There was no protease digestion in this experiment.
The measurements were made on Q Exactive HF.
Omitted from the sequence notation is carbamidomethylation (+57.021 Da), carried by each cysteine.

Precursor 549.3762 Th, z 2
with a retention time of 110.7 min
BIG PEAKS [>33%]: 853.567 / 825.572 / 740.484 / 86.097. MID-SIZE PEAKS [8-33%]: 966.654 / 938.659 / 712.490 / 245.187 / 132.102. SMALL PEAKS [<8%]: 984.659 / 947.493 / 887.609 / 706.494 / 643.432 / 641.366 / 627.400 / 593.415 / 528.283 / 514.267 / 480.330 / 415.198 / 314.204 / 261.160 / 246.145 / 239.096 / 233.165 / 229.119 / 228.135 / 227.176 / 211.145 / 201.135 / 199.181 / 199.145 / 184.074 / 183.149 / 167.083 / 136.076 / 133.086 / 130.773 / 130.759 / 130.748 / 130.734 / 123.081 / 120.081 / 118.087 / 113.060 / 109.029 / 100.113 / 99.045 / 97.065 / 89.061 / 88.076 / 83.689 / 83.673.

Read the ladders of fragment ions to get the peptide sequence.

A neutral mass of 1096.738 Da follows from the precursor at m/z 549.3762 with charge 2+.

y series from the C-terminal end, starting value H2O + H+ (19.018):
y1 132.102: +113.084 = L/I
y2 245.187: +113.085 = L/I
y ion 887.609: +642.422 = an unread stretch
y ion 984.659: +97.050 = P
Subtract the last y ion from the whole peptide (MH+): 113.09 = L/I

Series: b; read from: N-terminus; start: a proton (1.007):
b2 211.145: +210.138 = a gap (could be L/I + P, in either order)
b4 480.330: +269.185 = a gap (could be L/I + R, in either order)
b5 593.415: +113.085 = L/I
b6 740.484: +147.069 = F
b7 853.567: +113.083 = L/I
b8 966.654: +113.087 = L/I
(MH+ - H2O) less the final b ion: 113.08 = L/I

Sequence with mass gaps: LP[269.185 Da]LFLLL. Any L could be I.

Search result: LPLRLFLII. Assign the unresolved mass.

- LR: calculated 269.185, observed 269.185
The peptide's calculated mass is 1096.737 Da.

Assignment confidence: confident
Peak assignments: 86.097 imm. L/I, 120.081 imm. F, 132.102 y1, 183.149 a2, 211.145 b2, 227.176 y2-H2O, 233.165 int. LF-CO, 245.187 y2, 261.160 int. LF, 480.330 b4, 593.415 b5, 627.400 int. PLRLF, 712.490 a6, 740.484 b6, 825.572 a7, 853.567 b7, 887.609 y7, 938.659 a8, 966.654 b8, 984.659 y8